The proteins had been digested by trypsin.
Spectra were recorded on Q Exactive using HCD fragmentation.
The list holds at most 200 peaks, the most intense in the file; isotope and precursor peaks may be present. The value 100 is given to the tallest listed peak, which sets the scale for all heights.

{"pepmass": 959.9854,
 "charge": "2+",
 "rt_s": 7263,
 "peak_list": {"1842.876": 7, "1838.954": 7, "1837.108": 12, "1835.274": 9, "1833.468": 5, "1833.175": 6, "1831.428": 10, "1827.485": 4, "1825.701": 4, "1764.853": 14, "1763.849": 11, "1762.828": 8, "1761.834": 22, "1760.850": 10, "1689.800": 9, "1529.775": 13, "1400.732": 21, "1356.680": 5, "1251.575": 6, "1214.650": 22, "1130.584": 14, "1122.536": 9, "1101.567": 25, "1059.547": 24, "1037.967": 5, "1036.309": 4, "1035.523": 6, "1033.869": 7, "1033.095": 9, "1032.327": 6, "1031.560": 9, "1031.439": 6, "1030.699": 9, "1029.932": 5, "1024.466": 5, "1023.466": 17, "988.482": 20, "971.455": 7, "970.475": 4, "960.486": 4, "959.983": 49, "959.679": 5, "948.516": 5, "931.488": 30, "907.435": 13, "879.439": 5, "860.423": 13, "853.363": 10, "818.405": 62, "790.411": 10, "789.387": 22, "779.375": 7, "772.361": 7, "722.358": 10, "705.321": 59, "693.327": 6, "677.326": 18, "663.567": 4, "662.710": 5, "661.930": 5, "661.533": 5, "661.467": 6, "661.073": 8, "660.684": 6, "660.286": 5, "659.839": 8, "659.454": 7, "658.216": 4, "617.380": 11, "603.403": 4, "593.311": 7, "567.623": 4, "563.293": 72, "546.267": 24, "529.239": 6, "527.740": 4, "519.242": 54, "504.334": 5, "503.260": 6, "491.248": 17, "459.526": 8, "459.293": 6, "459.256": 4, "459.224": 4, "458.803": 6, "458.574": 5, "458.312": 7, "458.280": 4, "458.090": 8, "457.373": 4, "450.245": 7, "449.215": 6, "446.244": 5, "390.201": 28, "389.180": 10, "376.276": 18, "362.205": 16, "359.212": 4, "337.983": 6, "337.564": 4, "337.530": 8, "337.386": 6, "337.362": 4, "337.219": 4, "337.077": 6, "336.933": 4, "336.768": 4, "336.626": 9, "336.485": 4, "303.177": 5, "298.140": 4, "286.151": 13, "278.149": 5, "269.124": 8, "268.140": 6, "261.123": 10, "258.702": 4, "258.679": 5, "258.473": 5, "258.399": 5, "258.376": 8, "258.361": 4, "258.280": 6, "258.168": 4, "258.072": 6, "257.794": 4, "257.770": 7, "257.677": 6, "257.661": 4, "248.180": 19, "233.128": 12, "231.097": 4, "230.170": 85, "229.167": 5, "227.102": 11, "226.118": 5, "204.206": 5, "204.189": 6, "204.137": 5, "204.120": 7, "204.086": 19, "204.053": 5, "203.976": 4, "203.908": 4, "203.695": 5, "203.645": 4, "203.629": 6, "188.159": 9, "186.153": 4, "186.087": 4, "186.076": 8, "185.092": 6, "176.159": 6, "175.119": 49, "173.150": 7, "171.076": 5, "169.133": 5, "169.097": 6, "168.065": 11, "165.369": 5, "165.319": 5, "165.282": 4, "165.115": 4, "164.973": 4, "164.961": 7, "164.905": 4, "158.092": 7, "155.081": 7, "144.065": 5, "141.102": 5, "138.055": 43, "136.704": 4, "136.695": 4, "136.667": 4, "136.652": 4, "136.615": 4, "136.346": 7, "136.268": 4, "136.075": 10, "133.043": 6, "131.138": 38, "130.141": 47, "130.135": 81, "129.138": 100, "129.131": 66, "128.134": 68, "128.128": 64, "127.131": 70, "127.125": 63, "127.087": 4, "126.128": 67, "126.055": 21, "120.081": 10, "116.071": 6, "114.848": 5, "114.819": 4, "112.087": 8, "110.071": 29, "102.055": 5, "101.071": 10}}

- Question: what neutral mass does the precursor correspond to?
  Computed: 1917.956 Da. Method: (m/z − 1.00728) × 2.

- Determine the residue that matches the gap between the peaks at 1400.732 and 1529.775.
  Gap of 129.043 observed, consistent with residue mass 129.043 for glutamate (E).

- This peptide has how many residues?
  It contains 13 residues.

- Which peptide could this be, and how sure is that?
  (tmt)-C(cam)EWLIQAPEPYQR
How sure: 99%

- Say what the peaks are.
  reporter 129.138 | whole tag 230.170 | reporter 130.135 | y4 563.293 | reporter 127.131 | reporter 128.134 | reporter 126.128 | reporter 129.131 | reporter 128.128 | reporter 127.125 | b4 818.405 | b3 705.321 | b2 519.242 | y1 175.119 | precursor^2+ 959.983 | reporter 130.141 | reporter 131.138 | b5 931.488 | b1 390.201 | y9 1101.567 | b6 1059.547 | y4-NH3 546.267 | y6 789.387 | y10 1214.650 | y11 1400.732 | y8 988.482 | a3 677.326 | a2 491.248 | a1 362.205 | b7 1130.584 | y2-NH3 286.151 | y7 860.423 | y12 1529.775 | PY-CO internal 233.128 | PE internal 227.102 | Imm-Y 136.075 | PY internal 261.123 | a4 790.411 | Imm-Q 101.071 | PYQ internal 389.180 | a6 1031.560 | Imm-R-NH3 112.087 | y8-NH3 971.455 | y6-NH3 772.361 | y1-NH3 158.092 | y3-NH3 449.215 | Imm-C(cam) 133.043 | AP internal 169.097 | b9 1356.680 | Imm-E 102.055 | y2 303.177 | AP-CO internal 141.102 | precursor^2+ 13C 960.486 | y8-H2O 970.475 | APE internal 298.140

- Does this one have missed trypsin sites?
  There are none.

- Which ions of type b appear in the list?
  b1, b2, b3, b4, b5, b6, b7 and b9.